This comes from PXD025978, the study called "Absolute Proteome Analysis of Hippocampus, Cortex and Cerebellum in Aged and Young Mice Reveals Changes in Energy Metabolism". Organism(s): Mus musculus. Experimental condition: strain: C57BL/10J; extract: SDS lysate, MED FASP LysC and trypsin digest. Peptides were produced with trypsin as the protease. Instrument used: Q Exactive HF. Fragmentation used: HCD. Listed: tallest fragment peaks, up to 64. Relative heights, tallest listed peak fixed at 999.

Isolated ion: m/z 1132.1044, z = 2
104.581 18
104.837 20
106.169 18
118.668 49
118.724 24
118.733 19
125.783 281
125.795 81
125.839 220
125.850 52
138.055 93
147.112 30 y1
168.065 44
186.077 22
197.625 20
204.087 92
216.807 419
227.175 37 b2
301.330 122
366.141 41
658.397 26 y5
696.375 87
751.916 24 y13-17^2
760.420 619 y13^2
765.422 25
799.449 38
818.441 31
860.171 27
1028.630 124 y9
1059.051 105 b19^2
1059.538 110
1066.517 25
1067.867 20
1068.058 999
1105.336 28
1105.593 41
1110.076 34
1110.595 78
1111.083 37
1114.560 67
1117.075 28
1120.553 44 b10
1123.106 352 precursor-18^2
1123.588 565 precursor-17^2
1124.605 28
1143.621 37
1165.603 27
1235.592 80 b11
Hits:
- LLVSSEDYGRDLTGVQNLRK, 90%
Modifications: none
Calculated monoisotopic mass: 2262.1968 Da
Error: -1.1 ppm
Bonds covered: 6 of 19
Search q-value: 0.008
Taxon: Mus musculus
Observed mass: 2262.194 Da
Residues the ladder does not order: V3-D7, Y8-R10, L12-V15, Q16-R19